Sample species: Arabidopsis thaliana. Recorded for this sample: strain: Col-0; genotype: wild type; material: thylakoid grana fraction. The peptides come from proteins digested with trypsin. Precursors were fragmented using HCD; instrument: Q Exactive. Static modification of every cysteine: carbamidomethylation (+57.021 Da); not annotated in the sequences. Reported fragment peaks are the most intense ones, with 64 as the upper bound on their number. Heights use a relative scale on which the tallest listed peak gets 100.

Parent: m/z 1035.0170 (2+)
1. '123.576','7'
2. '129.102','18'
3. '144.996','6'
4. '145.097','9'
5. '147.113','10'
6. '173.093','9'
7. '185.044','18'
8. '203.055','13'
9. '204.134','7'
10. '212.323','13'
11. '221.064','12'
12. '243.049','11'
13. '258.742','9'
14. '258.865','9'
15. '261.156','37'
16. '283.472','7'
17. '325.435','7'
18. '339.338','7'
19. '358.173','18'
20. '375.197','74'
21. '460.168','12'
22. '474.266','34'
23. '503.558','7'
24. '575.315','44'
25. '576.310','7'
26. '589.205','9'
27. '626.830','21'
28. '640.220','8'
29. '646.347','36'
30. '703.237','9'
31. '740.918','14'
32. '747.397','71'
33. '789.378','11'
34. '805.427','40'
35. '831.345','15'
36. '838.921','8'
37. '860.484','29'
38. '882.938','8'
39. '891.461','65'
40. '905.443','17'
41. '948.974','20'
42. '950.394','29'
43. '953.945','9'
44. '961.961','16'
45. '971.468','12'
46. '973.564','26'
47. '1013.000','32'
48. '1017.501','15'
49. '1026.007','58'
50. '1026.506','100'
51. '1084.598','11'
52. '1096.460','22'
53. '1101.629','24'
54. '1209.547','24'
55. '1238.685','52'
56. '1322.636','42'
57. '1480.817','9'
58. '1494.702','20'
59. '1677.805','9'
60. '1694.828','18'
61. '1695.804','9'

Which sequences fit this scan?
- TADGDEGGKHQLITATVNGGK	very strong

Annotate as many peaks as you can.
y(1)	147.113
y(2)	204.134
y(3)	261.156
y(4)	375.197
y(5)	474.266
y(6)	575.315
y(7)	646.347
y(8)	747.397
y(9)	860.484
y(10)	973.564
y(11)	1101.629
y(12)	1238.685
y(15)	1480.817
y(15)^2+	740.918
y(16)^2+	805.427
y(18)^2+	891.461
y(19)^2+	948.974
b(2)	173.093
b(5)	460.168
b(6)	589.205
b(9)	831.345
b(11)	1096.460
b(12)	1209.547
b(13)	1322.636
b(15)	1494.702
b(17)	1694.828
b(20)^2+	961.961
y(1)-H2O	129.102
y(4)-NH3	358.173
y(11)-NH3	1084.598
y(18)-NH3^2+	882.938
b(10)-H2O	950.394
b(16)-H2O^2+	789.378
b(17)-NH3	1677.805
b(17)-H2O^2+	838.921
a(2)	145.097
precursor-H2O^2+	1026.007
precursor-NH3^2+	1026.506

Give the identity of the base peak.
The ion at m/z 1026.506 is precursor-NH3^2+, corresponding to the whole peptide after loss of ammonia.

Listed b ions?
b2, b5, b6, b9, b11, b12, b13, b15, b17 and b20.

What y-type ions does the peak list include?
y1, y2, y3, y4, y5, y6, y7, y8, y9, y10, y11, y12, y15, y16, y18 and y19.

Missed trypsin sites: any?
1, located after K9.